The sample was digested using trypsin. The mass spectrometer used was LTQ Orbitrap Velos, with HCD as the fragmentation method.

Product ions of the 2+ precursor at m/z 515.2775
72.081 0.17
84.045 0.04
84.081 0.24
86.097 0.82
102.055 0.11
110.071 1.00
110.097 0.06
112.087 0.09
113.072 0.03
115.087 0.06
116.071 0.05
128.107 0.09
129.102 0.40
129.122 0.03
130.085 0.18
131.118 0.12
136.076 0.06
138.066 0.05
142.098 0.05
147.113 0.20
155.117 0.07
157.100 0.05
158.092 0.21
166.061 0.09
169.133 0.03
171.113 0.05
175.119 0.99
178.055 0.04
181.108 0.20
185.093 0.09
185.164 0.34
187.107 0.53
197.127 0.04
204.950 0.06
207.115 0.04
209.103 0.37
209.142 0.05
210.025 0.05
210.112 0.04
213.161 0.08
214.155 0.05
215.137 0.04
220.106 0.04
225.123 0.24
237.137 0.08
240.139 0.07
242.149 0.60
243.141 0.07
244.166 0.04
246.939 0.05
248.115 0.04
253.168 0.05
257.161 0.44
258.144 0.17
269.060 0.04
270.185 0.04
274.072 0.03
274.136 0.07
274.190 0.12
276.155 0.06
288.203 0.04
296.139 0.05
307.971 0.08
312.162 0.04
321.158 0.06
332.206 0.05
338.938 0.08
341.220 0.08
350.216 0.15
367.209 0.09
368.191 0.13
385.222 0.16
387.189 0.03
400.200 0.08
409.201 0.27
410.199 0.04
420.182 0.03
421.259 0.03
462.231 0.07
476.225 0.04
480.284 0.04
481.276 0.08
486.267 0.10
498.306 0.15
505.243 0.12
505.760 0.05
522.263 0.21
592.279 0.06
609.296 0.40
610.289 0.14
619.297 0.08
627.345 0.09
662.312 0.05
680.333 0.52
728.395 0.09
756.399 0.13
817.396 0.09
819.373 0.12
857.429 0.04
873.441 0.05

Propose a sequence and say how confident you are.
LVHASPSYR, almost certain, 99%

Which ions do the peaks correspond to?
{"H immonium": 110.071, "y1": 175.119, "L/I immonium": 86.097, "y6": 680.333, "y5": 609.296, "int. HA": 209.103, "a2": 185.164, "y7²⁺": 409.201, "y4": 522.263, "y1-NH3": 158.092, "int. HA-CO": 181.108, "V immonium": 72.081, "b3": 350.216, "y5 iso1": 610.289, "y4-NH3": 505.243, "y7": 817.396, "int. SP": 185.093, "R-NH3 immonium": 112.087, "y7-H2O²⁺": 400.200, "int. VH": 237.137, "b2": 213.161, "y5-NH3": 592.279, "y2-NH3": 321.158, "Y immonium": 136.076, "y6-H2O": 662.312, "b3-H2O": 332.206, "int. SP-CO": 157.100, "int. HAS": 296.139, "int. VH-CO": 209.142, "b4": 421.259}

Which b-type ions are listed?
b2, b3 and b4.

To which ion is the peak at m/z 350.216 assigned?
For m/z 350.216, the assignment is b3: the first 3 residues (LVH), charge 1+.

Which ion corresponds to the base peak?
m/z 110.071 is H immonium: the immonium ion of histidine.